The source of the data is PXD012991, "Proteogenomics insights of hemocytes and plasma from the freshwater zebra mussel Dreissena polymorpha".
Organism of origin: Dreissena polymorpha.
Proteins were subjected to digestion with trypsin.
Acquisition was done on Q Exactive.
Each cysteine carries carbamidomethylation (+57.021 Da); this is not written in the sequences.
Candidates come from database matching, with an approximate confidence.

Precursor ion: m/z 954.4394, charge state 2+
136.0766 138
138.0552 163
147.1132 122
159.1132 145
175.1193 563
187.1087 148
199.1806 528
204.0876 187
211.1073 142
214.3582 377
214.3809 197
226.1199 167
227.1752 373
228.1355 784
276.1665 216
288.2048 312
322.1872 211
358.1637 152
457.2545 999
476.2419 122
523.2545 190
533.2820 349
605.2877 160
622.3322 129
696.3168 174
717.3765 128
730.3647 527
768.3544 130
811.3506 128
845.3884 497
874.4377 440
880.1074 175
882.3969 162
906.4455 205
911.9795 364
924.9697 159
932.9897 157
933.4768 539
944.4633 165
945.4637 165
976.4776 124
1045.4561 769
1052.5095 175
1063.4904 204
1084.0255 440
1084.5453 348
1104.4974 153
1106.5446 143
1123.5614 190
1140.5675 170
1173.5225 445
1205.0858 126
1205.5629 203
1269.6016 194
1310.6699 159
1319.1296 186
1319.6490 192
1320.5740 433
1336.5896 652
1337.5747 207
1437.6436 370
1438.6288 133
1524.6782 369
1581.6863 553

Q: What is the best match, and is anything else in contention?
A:
- LNVGSTYQYNYEAETR (almost certain)

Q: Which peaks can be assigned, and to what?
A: 136.0766 Imm-Y, 175.1193 y1, 211.1073 b2-NH3, 228.1355 b2, 276.1665 y2, 476.2419 y4, 605.2877 y5, 768.3544 y6, 882.3969 y7, 1045.4561 y8, 1173.5225 y9, 1336.5896 y10, 1437.6436 y11, 1524.6782 y12, 1581.6863 y13